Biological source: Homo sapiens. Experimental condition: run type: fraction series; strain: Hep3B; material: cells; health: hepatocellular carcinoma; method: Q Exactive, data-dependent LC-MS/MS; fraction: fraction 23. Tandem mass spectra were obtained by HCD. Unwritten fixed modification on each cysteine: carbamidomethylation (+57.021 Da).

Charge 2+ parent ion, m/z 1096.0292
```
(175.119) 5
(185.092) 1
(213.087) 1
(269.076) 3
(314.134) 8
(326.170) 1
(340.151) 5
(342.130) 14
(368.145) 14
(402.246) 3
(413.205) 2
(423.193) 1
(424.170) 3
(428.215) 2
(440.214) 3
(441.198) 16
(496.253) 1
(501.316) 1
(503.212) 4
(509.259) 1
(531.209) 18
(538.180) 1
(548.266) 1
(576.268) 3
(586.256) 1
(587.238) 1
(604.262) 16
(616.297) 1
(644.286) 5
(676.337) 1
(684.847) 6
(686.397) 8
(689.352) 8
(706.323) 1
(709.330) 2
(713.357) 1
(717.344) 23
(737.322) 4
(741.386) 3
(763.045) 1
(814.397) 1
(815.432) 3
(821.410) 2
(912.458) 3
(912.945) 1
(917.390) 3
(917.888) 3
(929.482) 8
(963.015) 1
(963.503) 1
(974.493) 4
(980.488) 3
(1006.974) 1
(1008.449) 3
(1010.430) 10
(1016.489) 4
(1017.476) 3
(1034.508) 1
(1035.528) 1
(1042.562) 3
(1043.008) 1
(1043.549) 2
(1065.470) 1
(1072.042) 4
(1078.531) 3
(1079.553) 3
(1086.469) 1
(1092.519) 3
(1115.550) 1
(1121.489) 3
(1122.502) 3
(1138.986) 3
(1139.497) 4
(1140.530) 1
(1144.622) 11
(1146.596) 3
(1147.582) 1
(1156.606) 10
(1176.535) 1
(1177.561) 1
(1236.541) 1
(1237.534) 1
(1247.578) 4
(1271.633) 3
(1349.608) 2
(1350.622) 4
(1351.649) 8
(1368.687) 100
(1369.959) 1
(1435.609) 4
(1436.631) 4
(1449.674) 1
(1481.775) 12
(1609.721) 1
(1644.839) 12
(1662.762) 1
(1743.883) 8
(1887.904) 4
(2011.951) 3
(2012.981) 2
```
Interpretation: (ac)-M(ox)EEVYLPDNINEGQVQVR
How sure: probable
Other possibilities: none
Formula: C93H147N25O34S; Calculated monoisotopic mass: 2190.0263 Da; Error: +8.0 ppm; Cleavages seen: 13 of 17; Measured neutral mass: 2190.044 Da; Order not shown by the fragments: M1-E3, G13-Q14, Q16-V17
Interpreted peaks:
175.119 → y1
326.170 → internal LPD
402.246 → y3
440.214 → internal LPDN
501.316 → y4
676.337 → y12-NH3++
684.847 → y12++
686.397 → y6
741.386 → y13++
814.397 → y14-NH3++
815.432 → y7
912.458 → y8-NH3
929.482 → y8
1042.562 → y9
1156.606 → y10
1271.633 → y11
1351.649 → y12-NH3
1368.687 → y12
1481.775 → y13
1644.839 → y14
1743.883 → y15